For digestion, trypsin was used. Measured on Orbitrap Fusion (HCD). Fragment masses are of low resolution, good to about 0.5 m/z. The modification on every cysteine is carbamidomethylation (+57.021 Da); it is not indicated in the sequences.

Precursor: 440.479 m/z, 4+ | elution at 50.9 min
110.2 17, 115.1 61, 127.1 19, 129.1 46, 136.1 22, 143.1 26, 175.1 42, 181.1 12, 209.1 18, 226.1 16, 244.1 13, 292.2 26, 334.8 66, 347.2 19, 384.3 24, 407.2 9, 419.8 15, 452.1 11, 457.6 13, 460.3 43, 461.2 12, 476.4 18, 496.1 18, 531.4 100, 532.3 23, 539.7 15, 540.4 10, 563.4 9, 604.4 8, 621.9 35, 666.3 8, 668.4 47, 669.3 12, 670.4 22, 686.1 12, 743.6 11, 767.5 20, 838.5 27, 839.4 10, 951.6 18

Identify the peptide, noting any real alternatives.
AAMDKYQIAVHAIGDR, probability 99%

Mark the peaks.
175.1 [y1], 347.2 [y3], 460.3 [y4], 531.4 [y5], 668.4 [y6], 334.8 [y6 2+], 767.5 [y7], 384.3 [y7 2+], 838.5 [y8], 419.8 [y8 2+], 951.6 [y9], 476.4 [y9 2+], 540.4 [y10 2+], 621.9 [y11 2+], 686.1 [y12 2+], 457.6 [y12 3+], 743.6 [y13 2+], 563.4 [y15 3+], 143.1 [b2], 115.1 [a2], 110.2 [H immonium], 136.1 [Y immonium], 532.3 [y5 isotope], 669.3 [y6 isotope], 839.4 [y8 isotope]

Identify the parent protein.
Amidohydrolase family protein (HLV41_02730, A0A7Y7QT17, Sphingomonas sanguinis), residues 350 to 365; number of other genes with the same peptide: 1.

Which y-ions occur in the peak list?
y1, y3, y4, y5, y6, y7, y8, y9, y10, y11, y12, y13 and y15.